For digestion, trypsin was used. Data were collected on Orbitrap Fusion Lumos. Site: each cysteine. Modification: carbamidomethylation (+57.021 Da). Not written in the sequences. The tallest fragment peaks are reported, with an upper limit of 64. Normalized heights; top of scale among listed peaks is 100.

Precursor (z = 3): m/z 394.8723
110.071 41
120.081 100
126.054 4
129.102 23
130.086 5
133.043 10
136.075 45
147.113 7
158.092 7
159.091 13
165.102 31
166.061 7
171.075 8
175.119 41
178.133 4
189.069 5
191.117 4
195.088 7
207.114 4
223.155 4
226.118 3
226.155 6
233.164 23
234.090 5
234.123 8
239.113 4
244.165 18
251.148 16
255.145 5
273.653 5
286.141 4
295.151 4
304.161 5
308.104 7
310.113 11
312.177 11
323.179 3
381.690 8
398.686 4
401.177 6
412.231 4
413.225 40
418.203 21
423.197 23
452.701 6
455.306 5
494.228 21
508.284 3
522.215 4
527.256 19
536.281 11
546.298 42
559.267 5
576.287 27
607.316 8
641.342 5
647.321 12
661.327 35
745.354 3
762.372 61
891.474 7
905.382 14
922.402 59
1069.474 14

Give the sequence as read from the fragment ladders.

The precursor has m/z 394.8723 and charge 3+, which gives a neutral mass of 1181.595 Da.

y series read C-terminus first; origin at water plus a proton (19.018):
y1 175.119: +156.101 = R
y2 312.177: +137.058 = H
y3 413.225: +101.048 = T
y4 576.287: +163.062 = Y
y5 647.321: +71.034 = A
Step from the final y ion to the whole peptide (MH+): 535.28 = a stretch that the mass alone does not identify

We read the b series from the N-terminus, starting from a proton (1.007):
b2 251.148: +250.141 = a gap, perhaps H + L/I
b4 423.197: +172.049 = a gap, perhaps D + G
b5 536.281: +113.084 = L/I
b6 607.316: +71.035 = A

That gives (250.141 Da)(172.049 Da)LAYTHR; these steps do not settle the rest. Mass does not tell L from I, so L stands for either.

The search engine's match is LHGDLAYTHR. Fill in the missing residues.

250.141: LH, 250.143 by calculation
172.049: GD, 172.048 by calculation
Its calculated mass is 1181.594 Da, and the precursor gives 1181.595.

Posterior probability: 99%
Peak labels:
136.08: imm Y
175.12: y1
110.07: imm H
413.23: y3
576.29: y4
423.20: b4
251.15: b2
647.32: y5
312.18: y2
536.28: b5
310.11: int. HGD
607.32: b6
158.09: y1-NH3
304.16: b6++
559.27: y4-NH3
223.16: a2
295.15: y2-NH3
207.11: y3++
286.14: int. GDL
508.28: a5
Probably mixed in: LFCTDKNER/3 at m/z 394.86, with y3 418.20, y4 546.30, y5 661.33, y6 762.37, y7 922.40, y8 1069.47